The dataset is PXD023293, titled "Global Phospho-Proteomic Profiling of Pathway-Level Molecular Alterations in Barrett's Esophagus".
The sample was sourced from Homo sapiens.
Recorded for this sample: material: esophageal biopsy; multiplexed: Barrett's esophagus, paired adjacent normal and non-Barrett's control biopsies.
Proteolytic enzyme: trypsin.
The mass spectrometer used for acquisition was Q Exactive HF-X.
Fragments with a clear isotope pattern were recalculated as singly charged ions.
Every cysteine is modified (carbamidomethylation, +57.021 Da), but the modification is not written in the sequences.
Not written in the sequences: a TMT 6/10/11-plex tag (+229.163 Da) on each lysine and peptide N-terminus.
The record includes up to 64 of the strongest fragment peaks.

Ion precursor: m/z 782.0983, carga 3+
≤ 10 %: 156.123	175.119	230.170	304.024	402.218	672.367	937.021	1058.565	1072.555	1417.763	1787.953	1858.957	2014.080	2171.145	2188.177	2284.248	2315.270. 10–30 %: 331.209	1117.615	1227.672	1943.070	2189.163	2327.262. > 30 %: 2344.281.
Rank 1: GDAGPKGADGSP[+15.9949]GKDGVR, very low, 35%
Neutral mass: 2343.273 Da
Interpreted peaks: y1 +R = 175.119, y3 +GV = 331.209, y9 = 1117.615, y16 = 1943.070, b2 +GD = 402.218, b9 = 1227.672, b15 = 2014.080, precursor = 2344.281, whole tag = 230.170